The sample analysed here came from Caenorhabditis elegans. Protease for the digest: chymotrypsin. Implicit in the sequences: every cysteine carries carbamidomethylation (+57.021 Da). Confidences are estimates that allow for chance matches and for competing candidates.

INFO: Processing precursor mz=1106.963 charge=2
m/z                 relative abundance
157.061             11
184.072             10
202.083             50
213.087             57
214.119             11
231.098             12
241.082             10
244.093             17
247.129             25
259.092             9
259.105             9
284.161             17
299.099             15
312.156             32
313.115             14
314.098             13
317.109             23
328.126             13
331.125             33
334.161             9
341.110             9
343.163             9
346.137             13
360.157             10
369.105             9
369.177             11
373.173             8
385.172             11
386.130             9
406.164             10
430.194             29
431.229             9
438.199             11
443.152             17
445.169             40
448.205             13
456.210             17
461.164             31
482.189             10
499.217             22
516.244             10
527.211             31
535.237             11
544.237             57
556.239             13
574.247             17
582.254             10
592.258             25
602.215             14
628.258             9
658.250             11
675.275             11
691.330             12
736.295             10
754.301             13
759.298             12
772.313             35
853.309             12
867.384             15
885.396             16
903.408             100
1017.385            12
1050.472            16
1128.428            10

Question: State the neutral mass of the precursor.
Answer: Evaluating 2 × (m/z − 1.00728) gives 2211.911 Da.

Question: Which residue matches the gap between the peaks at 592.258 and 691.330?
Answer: The separation is 99.072, consistent with valine (V) at residue mass 99.068.

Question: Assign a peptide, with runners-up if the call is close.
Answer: NSENVMTEEEFPDVGSGGSDL
Conf.: 0.99

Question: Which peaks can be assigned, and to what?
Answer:
b2-H2O	184.072
b2	202.083
internal-PD	213.087
internal-NV	214.119
internal-TE	231.098
internal-EE-H2O	241.082
internal-EN	244.093
y2	247.129
internal-EE	259.092
internal-GSGG	259.105
internal-PDV	312.156
b3-H2O	313.115
b3-NH3	314.098
internal-GGSD	317.109
b3	331.125
y3	334.161
internal-ENV	343.163
internal-FPD	360.157
internal-PDVG	369.177
y4-H2O	373.173
internal-EEF	406.164
y5-H2O	430.194
b4	445.169
y5	448.205
internal-PDVGS	456.210
a5	516.244
b5-NH3	527.211
y6	535.237
b5	544.237
y7-H2O	574.247
y7	592.258
b6-NH3	658.250
b6	675.275
y8	691.330
b7-NH3	759.298
y10-H2O	885.396
y10	903.408
b9-NH3	1017.385
y11	1050.472

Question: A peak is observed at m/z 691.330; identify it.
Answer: mz=691.330; ion=y8; description=the last 8 residues (VGSGGSDL), charge 1+

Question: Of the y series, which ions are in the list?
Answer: y2, y3, y5, y6, y7, y8, y10 and y11.